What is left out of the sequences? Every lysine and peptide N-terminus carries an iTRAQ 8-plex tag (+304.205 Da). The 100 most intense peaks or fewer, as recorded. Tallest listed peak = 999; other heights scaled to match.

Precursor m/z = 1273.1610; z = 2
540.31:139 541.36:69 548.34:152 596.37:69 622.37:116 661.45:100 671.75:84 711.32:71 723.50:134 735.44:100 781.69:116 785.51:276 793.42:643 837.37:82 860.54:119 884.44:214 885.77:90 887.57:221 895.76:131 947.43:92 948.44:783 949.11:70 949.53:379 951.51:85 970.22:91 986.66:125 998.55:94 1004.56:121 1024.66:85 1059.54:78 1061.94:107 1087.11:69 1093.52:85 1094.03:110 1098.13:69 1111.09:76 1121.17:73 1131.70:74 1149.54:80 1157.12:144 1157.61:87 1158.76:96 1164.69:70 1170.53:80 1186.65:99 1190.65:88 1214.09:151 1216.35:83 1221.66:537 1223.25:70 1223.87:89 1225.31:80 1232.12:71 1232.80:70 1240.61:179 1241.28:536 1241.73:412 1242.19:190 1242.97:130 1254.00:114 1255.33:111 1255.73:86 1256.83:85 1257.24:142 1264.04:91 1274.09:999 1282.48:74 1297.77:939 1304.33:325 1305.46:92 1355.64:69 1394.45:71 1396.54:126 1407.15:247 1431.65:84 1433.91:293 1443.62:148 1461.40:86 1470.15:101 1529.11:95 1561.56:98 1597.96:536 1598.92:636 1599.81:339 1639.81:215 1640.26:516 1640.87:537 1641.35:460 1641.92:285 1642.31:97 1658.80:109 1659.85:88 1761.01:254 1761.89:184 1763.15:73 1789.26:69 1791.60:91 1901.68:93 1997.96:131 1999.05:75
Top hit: AM[+15.9949]YVYPPNVESSPELPK (prob. 98%)
Modifications: oxidation on M2 | Monoisotopic mass: 2544.3395 Da | Precursor mass error: -12.6 ppm | Explained intensity: 23% | Bonds covered: 6 of 16 | From protein: Phosphatidylinositol 4,5-bisphosphate 3-kinase catalytic subunit alpha isoform (Pik3ca, P42337) | Location: 163-179
Fragment assignments: y2 = 548.34, y3 = 661.45, y5 = 887.57, y8 = 1190.65, y12 = 1597.96, y13 = 1761.01, b4 = 785.51, b5 = 948.44, b9 = 1355.64, b12 = 1658.80, b15 = 1997.96, b12-H2O = 1640.87, y12 M+1 = 1598.92, b12 M+1 = 1659.85, y13 M+1 = 1761.89, b15 M+1 = 1999.05

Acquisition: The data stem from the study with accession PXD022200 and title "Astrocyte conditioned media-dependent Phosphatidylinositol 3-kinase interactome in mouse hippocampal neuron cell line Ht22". Species of origin: Mus musculus. Sample details: strain: Ht22; material: cells; extract: PI3K p85 immunoprecipitate; mixed channels: astrocyte conditioned media x3, cell-free media x3, blocking-peptide negative control. The proteins had been digested by trypsin. Instrument = Orbitrap Fusion; fragmentation = CID. The fragment scans are low resolution (about ±0.5 m/z).